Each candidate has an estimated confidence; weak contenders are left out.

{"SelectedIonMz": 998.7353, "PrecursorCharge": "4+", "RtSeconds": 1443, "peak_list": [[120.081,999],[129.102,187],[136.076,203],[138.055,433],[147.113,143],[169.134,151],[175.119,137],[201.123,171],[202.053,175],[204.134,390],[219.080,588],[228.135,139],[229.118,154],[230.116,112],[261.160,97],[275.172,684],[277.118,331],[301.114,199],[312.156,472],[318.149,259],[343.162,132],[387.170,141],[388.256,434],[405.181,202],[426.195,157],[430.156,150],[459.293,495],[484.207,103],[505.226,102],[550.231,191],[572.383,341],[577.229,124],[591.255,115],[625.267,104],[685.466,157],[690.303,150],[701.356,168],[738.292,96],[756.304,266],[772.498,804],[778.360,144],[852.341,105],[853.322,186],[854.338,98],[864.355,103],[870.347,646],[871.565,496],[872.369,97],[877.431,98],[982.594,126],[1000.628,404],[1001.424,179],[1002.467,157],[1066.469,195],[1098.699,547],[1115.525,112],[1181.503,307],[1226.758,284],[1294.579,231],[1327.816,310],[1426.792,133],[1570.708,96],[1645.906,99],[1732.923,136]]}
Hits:
  AM(+15.99)VSYGMNPVDLFEANDLFESGNM(+15.99)TQVQVSLLALAGK (0.99)
Chemical formula: C174H275N43O58S3 | Theoretical neutral mass: 3990.9053 Da | Cleavages seen: 24 of 36 | Observed mass: 3990.912 Da | Residues whose order the peaks leave open: A1-M2, Y5-G6, P9-V10, F13-E14, A15-E20, G22-M24, V27-Q28
Peak labels: y1 = 147.113 | y2 = 204.134 | y3 = 275.172 | y4 = 388.256 | y5 = 459.293 | y6 = 572.383 | y7 = 685.466 | y8 = 772.498 | y9 = 871.565 | y11 = 1098.699 | y12 = 1226.758 | y13 = 1327.816 | y16 = 1645.906 | y17 = 1732.923 | b2 = 219.080 | b3 = 318.149 | b4 = 405.181 | b6 = 625.267 | b7 = 756.304 | b8 = 870.347 | b10 = 1066.469 | b11 = 1181.503 | b12 = 1294.579 | b14 = 1570.708 | y1-H2O = 129.102 | y10-NH3 = 982.594 | b4-H2O = 387.170 | b5-H2O = 550.231 | b7-H2O = 738.292 | b8-H2O = 852.341 | b8-NH3 = 853.322 | b10-CH4SO = 1002.467 | int. SL = 201.123 | int. QV = 228.135 | int. DL = 229.118 | int. TQ = 230.116 | int. LF = 261.160 | int. FE = 277.118 | int. AND = 301.114 | int. PVD = 312.156 | int. NDL = 343.162 | int. EAND = 430.156 | int. DLFE = 505.226 | int. PVDLFE = 701.356 | imm. F = 120.081 | imm. Y = 136.076

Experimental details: Sample details: strain: H9c2. Digestion: trypsin. Fragmentation was done with HCD.